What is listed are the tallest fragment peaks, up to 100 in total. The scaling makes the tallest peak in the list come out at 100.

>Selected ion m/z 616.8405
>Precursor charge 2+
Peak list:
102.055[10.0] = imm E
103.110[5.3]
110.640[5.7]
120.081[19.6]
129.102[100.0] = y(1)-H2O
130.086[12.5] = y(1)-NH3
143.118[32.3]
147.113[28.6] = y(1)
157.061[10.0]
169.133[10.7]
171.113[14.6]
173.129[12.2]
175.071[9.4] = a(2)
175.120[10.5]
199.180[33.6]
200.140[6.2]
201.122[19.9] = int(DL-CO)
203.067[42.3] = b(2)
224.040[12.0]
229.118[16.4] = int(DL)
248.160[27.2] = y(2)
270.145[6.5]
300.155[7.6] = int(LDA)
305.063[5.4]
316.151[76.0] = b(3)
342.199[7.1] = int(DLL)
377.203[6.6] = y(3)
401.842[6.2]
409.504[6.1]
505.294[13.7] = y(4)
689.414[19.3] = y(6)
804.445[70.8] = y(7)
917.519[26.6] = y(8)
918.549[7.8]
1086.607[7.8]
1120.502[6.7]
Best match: SDLLDAIKETK - 0.99
Formula: C53H93N13O20
Theoretical neutral mass: 1231.6660 Da
Precursor mass error: +0.4 ppm
Backbone bonds with an ion: 8 of 10
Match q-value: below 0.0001
Protein: Isoleucine--tRNA ligase (ileS, Q45477)
Protein's organism: Bacillus subtilis
Observed mass: 1231.666 Da
Order not shown by the fragments: S1-D2, A6-I7

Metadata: organism=Bacillus subtilis subsp. subtilis str. 168. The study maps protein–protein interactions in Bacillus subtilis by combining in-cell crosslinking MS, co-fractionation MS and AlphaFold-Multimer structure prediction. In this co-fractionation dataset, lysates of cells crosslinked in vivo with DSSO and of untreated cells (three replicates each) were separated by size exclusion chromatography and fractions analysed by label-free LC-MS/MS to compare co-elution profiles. Experimental condition: strain: 168. The sample was digested using trypsin. The data come from Q Exactive.